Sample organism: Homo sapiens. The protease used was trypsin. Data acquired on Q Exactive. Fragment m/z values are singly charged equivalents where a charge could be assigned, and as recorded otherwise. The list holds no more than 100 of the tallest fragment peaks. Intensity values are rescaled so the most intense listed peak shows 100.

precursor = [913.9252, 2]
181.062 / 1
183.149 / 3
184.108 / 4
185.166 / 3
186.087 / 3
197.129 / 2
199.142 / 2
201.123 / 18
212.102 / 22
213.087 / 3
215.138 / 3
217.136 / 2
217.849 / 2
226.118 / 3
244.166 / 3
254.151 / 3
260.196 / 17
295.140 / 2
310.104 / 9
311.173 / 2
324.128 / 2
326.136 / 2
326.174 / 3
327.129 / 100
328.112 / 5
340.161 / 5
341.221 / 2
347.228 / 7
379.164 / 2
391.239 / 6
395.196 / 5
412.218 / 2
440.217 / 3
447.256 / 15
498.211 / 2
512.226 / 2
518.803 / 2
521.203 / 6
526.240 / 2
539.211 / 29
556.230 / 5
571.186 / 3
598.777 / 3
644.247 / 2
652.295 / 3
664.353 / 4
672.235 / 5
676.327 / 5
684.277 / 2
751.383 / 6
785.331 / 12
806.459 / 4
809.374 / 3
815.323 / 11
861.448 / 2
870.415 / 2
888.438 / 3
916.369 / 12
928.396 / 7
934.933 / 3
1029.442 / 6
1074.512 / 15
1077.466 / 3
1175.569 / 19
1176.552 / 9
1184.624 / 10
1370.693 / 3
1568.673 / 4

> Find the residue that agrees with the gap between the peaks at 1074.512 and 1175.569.
A difference of 101.057 is observed; it matches threonine (T), residue mass 101.048.

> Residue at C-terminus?
The residue is lysine (K).

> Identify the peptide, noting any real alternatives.
#1 [-17.0265]-QTPNDLTGEHSC[+57.0215]IMLK (prob. 99%)

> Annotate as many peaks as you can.
  260.196 y2
  391.239 y3
  664.353 y5
  751.383 y6
  888.438 y7
  1074.512 y9
  1175.569 y10
  213.087 b2
  539.211 b5
  652.295 b6
  521.203 b5-H2O
  324.128 int(GEH)
  327.129 int(PND)
  440.217 int(PNDL)
  498.211 int(HSC[+57.0215]I)

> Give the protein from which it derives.
RNA cytidine acetyltransferase (NAT10, Q9H0A0), residues 735 to 750.

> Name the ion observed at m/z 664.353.
Peak at m/z 664.353, assigned y5: the last 5 residues (CIMLK), charge 1+.

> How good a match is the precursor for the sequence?
By calculation the m/z is 913.9242, which means an error of +1.1 ppm.